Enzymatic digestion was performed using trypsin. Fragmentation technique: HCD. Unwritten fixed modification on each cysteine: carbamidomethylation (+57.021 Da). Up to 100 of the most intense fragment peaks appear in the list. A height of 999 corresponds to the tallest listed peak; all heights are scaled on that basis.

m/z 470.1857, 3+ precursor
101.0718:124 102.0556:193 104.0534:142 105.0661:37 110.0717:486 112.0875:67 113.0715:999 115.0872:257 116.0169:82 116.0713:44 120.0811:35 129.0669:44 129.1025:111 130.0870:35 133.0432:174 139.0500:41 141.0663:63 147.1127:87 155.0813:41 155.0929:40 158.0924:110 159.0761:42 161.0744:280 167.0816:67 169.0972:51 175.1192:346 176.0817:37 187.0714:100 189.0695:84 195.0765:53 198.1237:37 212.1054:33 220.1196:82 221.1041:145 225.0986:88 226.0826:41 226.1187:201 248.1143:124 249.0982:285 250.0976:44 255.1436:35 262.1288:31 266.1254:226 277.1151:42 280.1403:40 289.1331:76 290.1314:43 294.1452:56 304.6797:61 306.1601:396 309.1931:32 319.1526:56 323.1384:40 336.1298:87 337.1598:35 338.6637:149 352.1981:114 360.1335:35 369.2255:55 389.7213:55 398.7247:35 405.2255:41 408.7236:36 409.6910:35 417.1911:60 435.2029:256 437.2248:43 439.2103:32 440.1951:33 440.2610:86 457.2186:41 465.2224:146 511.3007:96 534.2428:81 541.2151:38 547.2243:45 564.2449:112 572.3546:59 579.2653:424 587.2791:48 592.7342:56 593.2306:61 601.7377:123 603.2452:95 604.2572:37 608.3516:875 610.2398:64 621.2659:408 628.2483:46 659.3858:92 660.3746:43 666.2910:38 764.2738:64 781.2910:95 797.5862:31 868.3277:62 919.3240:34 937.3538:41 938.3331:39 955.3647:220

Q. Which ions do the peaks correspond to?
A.
110.0717 → imm H
621.2659 → y5
306.1601 → y2
175.1192 → y1
161.0744 → a2
435.2029 → y3
955.3647 → y8
102.0556 → imm E
133.0432 → imm C(cam)
104.0534 → imm M
101.0718 → imm Q
601.7377 → y10-H2O²⁺
564.2449 → y4
158.0924 → y1-NH3
781.2910 → y6
189.0695 → b2
289.1331 → a3
112.0875 → imm R-NH3
764.2738 → y6-NH3
610.2398 → b6-H2O
868.3277 → y7
417.1911 → y3-H2O
628.2483 → b6
547.2243 → y4-NH3
937.3538 → y8-H2O
938.3331 → y8-NH3
541.2151 → b5

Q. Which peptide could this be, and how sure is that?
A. GMQHSSCGEEMR
How sure: 0.99
Close rivals: none close

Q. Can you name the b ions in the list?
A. b2, b5 and b6.